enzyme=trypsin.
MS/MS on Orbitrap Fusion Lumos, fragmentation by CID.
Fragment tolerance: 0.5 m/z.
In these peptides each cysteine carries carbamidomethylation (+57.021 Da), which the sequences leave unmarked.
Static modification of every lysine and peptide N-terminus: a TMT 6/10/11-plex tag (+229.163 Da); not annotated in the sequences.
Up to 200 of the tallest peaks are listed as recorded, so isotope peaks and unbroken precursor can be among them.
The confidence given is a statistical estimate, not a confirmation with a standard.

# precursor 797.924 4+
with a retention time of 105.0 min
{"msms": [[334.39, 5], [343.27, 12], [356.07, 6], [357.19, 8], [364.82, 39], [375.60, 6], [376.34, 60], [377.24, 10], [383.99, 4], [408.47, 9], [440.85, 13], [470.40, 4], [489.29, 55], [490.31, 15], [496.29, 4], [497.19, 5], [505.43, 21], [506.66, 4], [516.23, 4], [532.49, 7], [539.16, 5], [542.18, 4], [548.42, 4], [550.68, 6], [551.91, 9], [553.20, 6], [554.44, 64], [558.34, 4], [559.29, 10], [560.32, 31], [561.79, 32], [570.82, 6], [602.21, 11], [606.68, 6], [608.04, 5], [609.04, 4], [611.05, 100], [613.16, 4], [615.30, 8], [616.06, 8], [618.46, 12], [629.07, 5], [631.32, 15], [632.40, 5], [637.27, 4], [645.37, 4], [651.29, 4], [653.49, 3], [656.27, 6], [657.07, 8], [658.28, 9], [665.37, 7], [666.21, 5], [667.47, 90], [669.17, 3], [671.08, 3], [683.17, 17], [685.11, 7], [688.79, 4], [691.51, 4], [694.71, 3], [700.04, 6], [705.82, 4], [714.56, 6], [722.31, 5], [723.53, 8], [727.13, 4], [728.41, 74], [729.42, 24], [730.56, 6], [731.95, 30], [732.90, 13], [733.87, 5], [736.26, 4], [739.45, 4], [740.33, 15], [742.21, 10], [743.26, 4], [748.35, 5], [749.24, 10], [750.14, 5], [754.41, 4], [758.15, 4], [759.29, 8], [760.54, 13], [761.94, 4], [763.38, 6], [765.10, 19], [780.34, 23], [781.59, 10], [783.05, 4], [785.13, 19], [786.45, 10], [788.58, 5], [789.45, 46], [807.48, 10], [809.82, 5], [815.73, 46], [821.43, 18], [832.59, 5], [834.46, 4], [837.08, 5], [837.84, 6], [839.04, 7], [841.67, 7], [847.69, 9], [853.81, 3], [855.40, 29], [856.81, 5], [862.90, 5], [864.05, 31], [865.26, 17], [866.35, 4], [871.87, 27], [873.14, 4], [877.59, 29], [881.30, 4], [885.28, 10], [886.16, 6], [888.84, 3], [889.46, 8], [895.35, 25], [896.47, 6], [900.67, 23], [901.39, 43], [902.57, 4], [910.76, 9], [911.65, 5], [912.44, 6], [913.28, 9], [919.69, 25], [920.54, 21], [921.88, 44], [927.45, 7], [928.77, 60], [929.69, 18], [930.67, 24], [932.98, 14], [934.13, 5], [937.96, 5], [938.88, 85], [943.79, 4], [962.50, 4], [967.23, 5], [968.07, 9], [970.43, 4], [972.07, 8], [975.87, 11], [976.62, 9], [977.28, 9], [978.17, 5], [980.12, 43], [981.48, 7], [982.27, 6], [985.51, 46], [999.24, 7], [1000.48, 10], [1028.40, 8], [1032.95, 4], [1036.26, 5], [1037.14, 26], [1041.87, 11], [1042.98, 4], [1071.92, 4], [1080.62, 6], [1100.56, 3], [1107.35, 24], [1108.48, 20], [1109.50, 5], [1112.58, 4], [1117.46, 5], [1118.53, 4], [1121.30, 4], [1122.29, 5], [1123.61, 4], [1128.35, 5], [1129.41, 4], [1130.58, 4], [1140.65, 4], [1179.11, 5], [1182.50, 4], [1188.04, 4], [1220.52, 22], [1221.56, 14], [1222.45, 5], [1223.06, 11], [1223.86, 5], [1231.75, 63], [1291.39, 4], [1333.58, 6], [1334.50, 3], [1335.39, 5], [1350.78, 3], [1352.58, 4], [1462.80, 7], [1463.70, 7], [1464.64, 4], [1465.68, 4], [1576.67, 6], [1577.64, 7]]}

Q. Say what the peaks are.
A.
- 343.27: b1
- 364.82: y5++
- 376.34: y1
- 377.24: y1 M+1
- 408.47: y6++
- 489.29: y2
- 490.31: y2 M+1
- 559.29: y9++
- 560.32: y3
- 616.06: y10++
- 631.32: y4
- 632.40: y4 M+1
- 667.47: b9++
- 728.41: y5
- 729.42: y5 M+1
- 731.95: b10++
- 815.73: y6
- 864.05: y15++
- 871.87: b13-H2O++
- 928.77: y16++
- 930.67: b14++
- 980.12: b15++
- 985.51: y17++
- 1041.87: y18++
- 1107.35: b7
- 1108.48: b7 M+1
- 1220.52: b8
- 1221.56: b8 M+1
- 1333.58: b9
- 1334.50: b9 M+1
- 1576.67: b11
- 1577.64: b11 M+1

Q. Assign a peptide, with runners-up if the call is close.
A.
1. LPS(ph)QENELLENPSVVLSTNSPAALK	near certain

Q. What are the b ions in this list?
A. b1, b7, b8, b9, b10, b11, b14 and b15.

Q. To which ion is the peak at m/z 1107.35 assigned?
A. m/z 1107.35 is assigned as b7, that is, the first 7 residues (LPSQENE), charge 1+.